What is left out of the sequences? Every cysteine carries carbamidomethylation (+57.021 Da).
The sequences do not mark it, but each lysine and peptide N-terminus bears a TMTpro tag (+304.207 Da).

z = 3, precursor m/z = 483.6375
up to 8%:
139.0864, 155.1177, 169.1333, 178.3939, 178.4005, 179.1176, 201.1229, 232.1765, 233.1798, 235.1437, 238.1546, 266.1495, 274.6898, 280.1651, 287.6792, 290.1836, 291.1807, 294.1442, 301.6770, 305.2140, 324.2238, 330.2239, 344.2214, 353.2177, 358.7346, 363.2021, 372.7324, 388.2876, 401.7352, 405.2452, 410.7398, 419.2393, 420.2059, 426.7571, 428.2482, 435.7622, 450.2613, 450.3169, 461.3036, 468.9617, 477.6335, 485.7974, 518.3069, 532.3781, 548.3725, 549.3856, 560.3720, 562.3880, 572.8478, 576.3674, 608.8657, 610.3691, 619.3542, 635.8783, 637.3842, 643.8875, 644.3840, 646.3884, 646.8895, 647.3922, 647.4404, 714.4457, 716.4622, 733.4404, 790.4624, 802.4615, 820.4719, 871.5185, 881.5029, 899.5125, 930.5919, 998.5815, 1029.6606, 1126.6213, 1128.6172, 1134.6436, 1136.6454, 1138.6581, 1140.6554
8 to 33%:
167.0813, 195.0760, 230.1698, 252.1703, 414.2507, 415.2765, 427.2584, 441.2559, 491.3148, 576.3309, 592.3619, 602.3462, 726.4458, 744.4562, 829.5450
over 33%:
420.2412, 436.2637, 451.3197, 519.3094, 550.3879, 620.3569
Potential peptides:
1. DVTLS[Dehydrated]PVK, probability 90%
PTMs: dehydration on S5
Theoretical neutral mass: 1447.8896 Da
Precursor error: +0.8 ppm
Intensity explained: 56%
Protein match: Biorientation of chromosomes in cell division protein 1-like 1 (BOD1L1, Q8NFC6)
Species: Homo sapiens
Measured neutral mass: 1447.891 Da
Stretches of unproven order: none
Peak assignments:
- y1, 451.3197
- y2, 550.3879
- y3, 647.4404
- y3^2, 324.2238
- y4, 716.4622
- y4^2, 358.7346
- y5, 829.5450
- y5^2, 415.2765
- y6, 930.5919
- y7, 1029.6606
- b1, 420.2412
- b2, 519.3094
- b3, 620.3569
- b4, 733.4404
- b5, 802.4615
- b6, 899.5125
- b7, 998.5815
- y2-H2O, 532.3781
- b3-H2O, 602.3462
- b6-H2O, 881.5029
- a2, 491.3148
- a3, 592.3619
- a6, 871.5185
- p-H2O^3, 477.6335
- int. S[Dehydrated]P-CO, 139.0864
- int. S[Dehydrated]P, 167.0813
- int. VT, 201.1229
- int. S[Dehydrated]PV, 266.1495
- int. LS[Dehydrated]P, 280.1651
- intact tag, 305.2140

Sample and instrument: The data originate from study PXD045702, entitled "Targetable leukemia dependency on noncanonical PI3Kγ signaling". Sample: Homo sapiens. Digestion was done with trypsin. Peptides were fragmented with HCD and the spectra were recorded on Orbitrap Fusion Lumos.